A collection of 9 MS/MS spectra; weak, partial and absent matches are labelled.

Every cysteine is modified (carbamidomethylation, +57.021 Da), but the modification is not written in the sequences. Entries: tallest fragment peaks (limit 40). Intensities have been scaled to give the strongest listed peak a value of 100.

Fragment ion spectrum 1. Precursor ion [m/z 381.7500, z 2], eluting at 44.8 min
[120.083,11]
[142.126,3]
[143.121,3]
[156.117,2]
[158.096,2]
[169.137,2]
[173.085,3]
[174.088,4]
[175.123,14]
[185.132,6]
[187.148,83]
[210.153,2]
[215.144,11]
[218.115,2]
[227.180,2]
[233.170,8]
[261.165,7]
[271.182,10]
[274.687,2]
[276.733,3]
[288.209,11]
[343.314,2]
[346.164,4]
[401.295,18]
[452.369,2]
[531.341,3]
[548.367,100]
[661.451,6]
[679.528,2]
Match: TLFILR
ID confidence: 0.65
Alternative assignments: TLFLLR (0.10); anything else (0.25)
Peak annotations (best match): imm. F at 120.083; y2 at 288.209; y5 at 661.451

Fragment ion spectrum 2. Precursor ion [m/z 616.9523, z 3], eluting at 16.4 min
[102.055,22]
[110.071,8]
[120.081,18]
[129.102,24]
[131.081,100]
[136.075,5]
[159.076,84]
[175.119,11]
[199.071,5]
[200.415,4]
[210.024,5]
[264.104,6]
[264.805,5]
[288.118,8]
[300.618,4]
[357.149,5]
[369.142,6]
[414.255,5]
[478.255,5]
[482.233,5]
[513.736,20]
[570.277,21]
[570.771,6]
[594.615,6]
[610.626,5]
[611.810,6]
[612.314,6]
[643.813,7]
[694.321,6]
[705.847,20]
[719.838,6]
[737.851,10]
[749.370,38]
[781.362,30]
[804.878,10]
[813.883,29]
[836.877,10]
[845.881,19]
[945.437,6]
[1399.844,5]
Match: SAESSTFLGTTSSDM[Oxidation]RR
ID confidence: 0.99
Alternative assignments: none close
Species: Homo sapiens
Residues the ladder does not order: S1-A2, S5-T6, G9-D14, M15-R16
Peak annotations: imm. E at 102.055; imm. F at 120.081; a2 at 131.081; b2 at 159.076; y1 at 175.119; b3 at 288.118; y3-CH4SO at 414.255; y3 at 478.255; y9++ at 513.736; y10++ at 570.277; y11-CH4SO++ at 611.810; y11-CH4SO++ isotope at 612.314; y11++ at 643.813; y13++ at 737.851; y14-CH4SO++ at 749.370; y14++ at 781.362; y15-CH4SO++ at 813.883; y15-H2O++ at 836.877; y15++ at 845.881

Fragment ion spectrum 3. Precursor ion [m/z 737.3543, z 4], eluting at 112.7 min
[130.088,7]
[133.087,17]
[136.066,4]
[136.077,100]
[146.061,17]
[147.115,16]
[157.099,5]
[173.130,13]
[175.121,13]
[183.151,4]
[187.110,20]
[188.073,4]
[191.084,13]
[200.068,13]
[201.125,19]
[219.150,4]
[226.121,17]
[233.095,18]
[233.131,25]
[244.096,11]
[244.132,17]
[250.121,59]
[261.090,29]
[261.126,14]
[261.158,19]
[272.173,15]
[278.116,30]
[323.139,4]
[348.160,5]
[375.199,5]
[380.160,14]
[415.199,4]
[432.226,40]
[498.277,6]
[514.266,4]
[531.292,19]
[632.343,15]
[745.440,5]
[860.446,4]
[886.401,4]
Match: [Carbamyl]-N[Deamidated]YSPYYNTIDDLKDQIVDLTVGNNK
ID confidence: 0.45
Alternative assignments: [Carbamyl]-NYSPYYN[Deamidated]TIDDLKDQIVDLTVGNNK (0.20); [Carbamyl]-NYSPYYNTIDDLKDQ[Deamidated]IVDLTVGNNK (0.15); [Carbamyl]-NYSPYYNTIDDLKDQIVDLTVGNNK with an M+1 precursor (0.10)
Species: Homo sapiens
Peak annotations (best match): y1-NH3 at 130.088; imm. Y at 136.077; y1 at 147.115; y2-NH3 at 244.132; y2 at 261.158; int. YSP at 348.160; y3 at 375.199; y4-NH3 at 415.199; y4 at 432.226; y5-NH3 at 514.266; y5 at 531.292; y6 at 632.343; y7 at 745.440; y8 at 860.446

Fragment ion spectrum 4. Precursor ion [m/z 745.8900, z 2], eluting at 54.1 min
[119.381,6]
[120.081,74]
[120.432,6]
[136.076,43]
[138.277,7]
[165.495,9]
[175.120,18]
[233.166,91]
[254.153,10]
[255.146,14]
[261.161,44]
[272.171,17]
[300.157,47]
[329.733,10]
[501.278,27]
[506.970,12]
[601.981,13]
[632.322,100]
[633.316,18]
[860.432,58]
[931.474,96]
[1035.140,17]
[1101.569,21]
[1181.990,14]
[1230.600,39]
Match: FLEGLALDMGTAPR
ID confidence: 0.99
Alternative assignments: none close
Species: Homo sapiens
Residues the ladder does not order: F1-L2, G4-L5, L7-D8, G10-A12
Peak annotations: imm. F at 120.081; y1 at 175.120; a2 at 233.166; y2-NH3 at 255.146; b2 at 261.161; y2 at 272.171; int. LEG at 300.157; y5 at 501.278; y6 at 632.322; y8 at 860.432; y9 at 931.474; y11 at 1101.569; y12 at 1230.600

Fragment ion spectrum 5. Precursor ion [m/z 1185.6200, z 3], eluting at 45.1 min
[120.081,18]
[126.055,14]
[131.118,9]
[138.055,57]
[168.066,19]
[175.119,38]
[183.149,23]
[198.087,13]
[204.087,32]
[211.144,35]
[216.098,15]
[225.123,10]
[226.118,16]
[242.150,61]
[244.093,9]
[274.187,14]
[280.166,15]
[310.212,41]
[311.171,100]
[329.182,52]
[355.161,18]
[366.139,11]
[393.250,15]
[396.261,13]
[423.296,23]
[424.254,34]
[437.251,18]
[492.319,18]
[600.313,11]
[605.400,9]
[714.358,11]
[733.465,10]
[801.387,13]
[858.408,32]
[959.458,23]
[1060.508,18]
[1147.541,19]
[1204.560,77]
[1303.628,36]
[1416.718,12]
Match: IQSIPLVIGQFLEAVDQNTAIVGSTTGSNYYVR with an M+1 precursor
ID confidence: 0.30
Alternative assignments: IQSIPLVIGQFLEAVDQN[Deamidated]TAIVGSTTGSNYYVR (0.30); IQSIPLVIGQ[Deamidated]FLEAVDQNTAIVGSTTGSNYYVR (0.15); IQSIPLVIGQFLEAVDQ[Deamidated]NTAIVGSTTGSNYYVR (0.15)
Species: Homo sapiens
Peak annotations (best match): imm. F at 120.081; y1 at 175.119; int. IP-CO at 183.149; int. QS-H2O at 198.087; int. IP at 211.144; int. QS at 216.098; b2-NH3 at 225.123; b2 at 242.150; int. DQ at 244.093; y2 at 274.187; int. PLV at 310.212; b3-H2O at 311.171; b3 at 329.182; int. IPLV at 423.296; b4-H2O at 424.254; y3 at 437.251; y4 at 600.313; y5 at 714.358; b7-H2O at 733.465; y6 at 801.387; y7 at 858.408; y8 at 959.458; y9 at 1060.508; y10 at 1147.541; y11 at 1204.560; y12 at 1303.628; y13 at 1416.718

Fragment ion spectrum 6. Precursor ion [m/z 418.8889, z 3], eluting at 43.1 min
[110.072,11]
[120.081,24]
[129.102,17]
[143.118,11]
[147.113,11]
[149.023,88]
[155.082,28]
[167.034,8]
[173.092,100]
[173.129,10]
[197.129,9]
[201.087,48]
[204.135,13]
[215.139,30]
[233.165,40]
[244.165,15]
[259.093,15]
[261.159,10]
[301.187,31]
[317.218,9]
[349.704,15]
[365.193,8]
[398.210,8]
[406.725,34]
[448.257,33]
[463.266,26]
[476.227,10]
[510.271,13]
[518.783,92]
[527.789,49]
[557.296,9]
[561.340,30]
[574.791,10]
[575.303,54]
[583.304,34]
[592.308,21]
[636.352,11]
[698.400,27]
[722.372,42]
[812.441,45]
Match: AQ[Deamidated]EINHLFGPK
ID confidence: 0.99
Alternative assignments: none close
Species: Homo sapiens
Residues the ladder does not order: none
Peak annotations: imm. H at 110.072; imm. F at 120.081; y1-H2O at 129.102; y1 at 147.113; int. GP at 155.082; a2 at 173.092; b2 at 201.087; int. LF-CO at 233.165; y2 at 244.165; int. Q[Deamidated]E at 259.093; int. LF at 261.159; y3 at 301.187; y6++ at 349.704; int. INH at 365.193; y7-NH3++ at 398.210; y7++ at 406.725; y4 at 448.257; y8++ at 463.266; y9-H2O++ at 518.783; y9++ at 527.789; y5 at 561.340; y10-H2O++ at 583.304; y10++ at 592.308; y6 at 698.400; y7 at 812.441

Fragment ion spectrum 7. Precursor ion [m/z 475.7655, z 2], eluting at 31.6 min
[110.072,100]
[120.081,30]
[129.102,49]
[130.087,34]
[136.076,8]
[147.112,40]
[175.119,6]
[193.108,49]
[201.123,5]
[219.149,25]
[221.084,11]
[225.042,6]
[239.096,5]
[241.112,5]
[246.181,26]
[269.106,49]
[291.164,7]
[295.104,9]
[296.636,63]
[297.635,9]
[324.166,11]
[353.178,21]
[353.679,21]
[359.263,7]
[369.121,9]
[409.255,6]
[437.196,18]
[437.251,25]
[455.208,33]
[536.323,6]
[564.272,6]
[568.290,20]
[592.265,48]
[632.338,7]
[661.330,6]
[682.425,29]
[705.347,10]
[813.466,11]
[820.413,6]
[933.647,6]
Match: HMSVHLVK
ID confidence: 0.99
Alternative assignments: none close
Species: Homo sapiens
Residues the ladder does not order: S3-V4
Peak annotations: imm. H at 110.072; y1-H2O at 129.102; y1-NH3 at 130.087; y1 at 147.112; a2 at 241.112; y2 at 246.181; b2 at 269.106; b5++ at 296.636; int. SVH at 324.166; b6++ at 353.178; y3 at 359.263; b4-H2O at 437.196; int. SVHL at 437.251; b4 at 455.208; a5 at 564.272; b5 at 592.265; y6 at 682.425; b6 at 705.347; y7 at 813.466

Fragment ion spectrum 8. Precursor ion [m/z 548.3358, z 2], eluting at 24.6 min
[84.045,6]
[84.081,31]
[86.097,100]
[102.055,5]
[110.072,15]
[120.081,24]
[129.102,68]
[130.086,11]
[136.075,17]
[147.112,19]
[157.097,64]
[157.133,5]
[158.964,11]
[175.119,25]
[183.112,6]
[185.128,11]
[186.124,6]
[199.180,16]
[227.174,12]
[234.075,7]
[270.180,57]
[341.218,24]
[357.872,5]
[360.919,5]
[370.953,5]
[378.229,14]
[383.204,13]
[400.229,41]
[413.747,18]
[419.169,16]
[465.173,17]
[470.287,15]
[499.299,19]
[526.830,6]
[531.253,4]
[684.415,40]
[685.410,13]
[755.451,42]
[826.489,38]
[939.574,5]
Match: [Carbamyl]-LLAAGKVPQR
ID confidence: 0.99
Alternative assignments: none close
Species: Homo sapiens
Residues the ladder does not order: G5-K6, P8-Q9
Peak annotations: imm. Q-NH3 at 84.045; imm. K-NH3 at 84.081; imm. L/I at 86.097; a1 at 129.102; b1 at 157.097; int. LA-CO at 157.133; y1 at 175.119; int. LA at 185.128; int. GK at 186.124; b2 at 270.180; b3 at 341.218; y7++ at 378.229; y3-NH3 at 383.204; y3 at 400.229; y8++ at 413.747; y9++ at 470.287; y4 at 499.299; y6 at 684.415; y7 at 755.451; y8 at 826.489; y9 at 939.574

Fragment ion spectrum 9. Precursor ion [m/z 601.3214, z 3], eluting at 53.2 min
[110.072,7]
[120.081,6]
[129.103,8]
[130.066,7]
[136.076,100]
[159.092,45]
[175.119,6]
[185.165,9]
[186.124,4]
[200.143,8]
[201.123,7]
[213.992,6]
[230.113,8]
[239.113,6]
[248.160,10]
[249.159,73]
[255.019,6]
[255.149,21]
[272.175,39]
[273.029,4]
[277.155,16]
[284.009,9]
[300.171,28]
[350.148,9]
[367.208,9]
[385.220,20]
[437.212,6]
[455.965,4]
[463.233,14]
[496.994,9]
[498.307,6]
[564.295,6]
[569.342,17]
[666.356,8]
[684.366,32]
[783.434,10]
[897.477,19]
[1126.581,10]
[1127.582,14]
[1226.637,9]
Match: LYWLVTQ[Deamidated]NVDALHTK
ID confidence: 0.95
Alternative assignments: none close
Species: Homo sapiens
Residues the ladder does not order: L1-Y2, T6-Q7, T14-K15
Peak annotations: imm. H at 110.072; y1-H2O at 129.103; imm. Y at 136.076; imm. W at 159.092; int. VT at 201.123; int. HT at 239.113; y2 at 248.160; a2 at 249.159; int. WL-CO at 272.175; b2 at 277.155; int. WL at 300.171; int. YW at 350.148; y3-H2O at 367.208; y3 at 385.220; int. DALH at 437.212; b3 at 463.233; y4 at 498.307; y10++ at 564.295; y5 at 569.342; y6-H2O at 666.356; y6 at 684.366; y7 at 783.434; y8 at 897.477; y10 at 1127.582; y11 at 1226.637

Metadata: The sample was obtained from Homo sapiens. Protease used: trypsin. The peptide ions were fragmented by HCD.